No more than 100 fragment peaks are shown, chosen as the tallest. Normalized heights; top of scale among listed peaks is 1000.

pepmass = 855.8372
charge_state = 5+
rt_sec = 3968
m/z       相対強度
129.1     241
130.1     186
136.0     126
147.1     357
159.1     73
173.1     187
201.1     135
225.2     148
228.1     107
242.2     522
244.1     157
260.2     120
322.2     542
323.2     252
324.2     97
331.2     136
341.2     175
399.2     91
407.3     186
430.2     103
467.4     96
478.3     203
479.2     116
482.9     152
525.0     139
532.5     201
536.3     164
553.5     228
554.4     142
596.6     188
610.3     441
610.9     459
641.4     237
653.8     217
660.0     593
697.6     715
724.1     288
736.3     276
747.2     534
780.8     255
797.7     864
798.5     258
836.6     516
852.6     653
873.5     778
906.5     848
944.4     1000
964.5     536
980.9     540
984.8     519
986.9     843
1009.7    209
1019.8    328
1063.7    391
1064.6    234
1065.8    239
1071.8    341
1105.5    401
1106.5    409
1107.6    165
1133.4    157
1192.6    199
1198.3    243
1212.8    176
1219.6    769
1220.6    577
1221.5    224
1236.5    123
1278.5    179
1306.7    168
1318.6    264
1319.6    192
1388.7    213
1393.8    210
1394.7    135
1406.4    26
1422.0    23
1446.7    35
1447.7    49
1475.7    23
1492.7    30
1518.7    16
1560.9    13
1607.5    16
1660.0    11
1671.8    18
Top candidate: IQVHYYEDGNVQLVSHKDIQDSLTVSNEVQTAKEFIK, 99%
Chemical formula: C189H296N50O63 | Calculated mass: 4274.1495 Da | Share of listed intensity explained: 62% | Bonds covered: 23 of 36 | Species: Mus musculus
Assignments: y1-H2O+ (129.1); immonium Y (136.0); y1+ (147.1); b2-NH3+ (225.2); b2+ (242.2); y2+ (260.2); b3+ (341.2); y3+ (407.3); b7++ (467.4); b4+ (478.3); y8++ (482.9); b8++ (525.0); y9++ (532.5); y4+ (536.3); b9++ (553.5); b10++ (610.3); b5+ (641.4); y11++ (653.8); b11++ (660.0); y12++ (697.6); b12++ (724.1); b19+++ or y13++ (747.2); b13++ (780.8); y7+ (836.6); precursor-H2O^5 (852.6); b15++ or y23+++ (873.5); y24+++ (906.5); y8+ (964.5); y26+++ (986.9); y9+ (1063.7); y9+ isotope (1064.6); b28+++ (1071.8); b9+ (1105.5); y20++ (1133.4); y10+ (1192.6); b10+ (1219.6); b10+ isotope (1220.6); y11+ (1306.7); b11+ (1318.6); b11+ isotope (1319.6); y12+ (1393.8); y12+ isotope (1394.7); y25-H2O++ (1406.4); b12+ (1446.7); y13-NH3+ (1475.7); y13+ (1492.7)

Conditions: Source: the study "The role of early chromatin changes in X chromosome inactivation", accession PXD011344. Taxonomy: Mus musculus. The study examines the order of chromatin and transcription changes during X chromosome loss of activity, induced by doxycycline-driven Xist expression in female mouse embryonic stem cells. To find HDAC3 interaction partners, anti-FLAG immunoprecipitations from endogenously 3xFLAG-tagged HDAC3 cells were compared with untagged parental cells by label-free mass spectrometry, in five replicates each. Experimental condition: strain: TX1072 female embryonic stem cell line or derived clone; material: embryonic stem cell nuclear extract; extract: anti-FLAG immunoprecipitation, on-bead digest. Proteins were cut into peptides with trypsin. Instrument = Orbitrap Fusion; fragmentation = HCD. Low-resolution MS/MS; allow 0.5 m/z on fragment masses.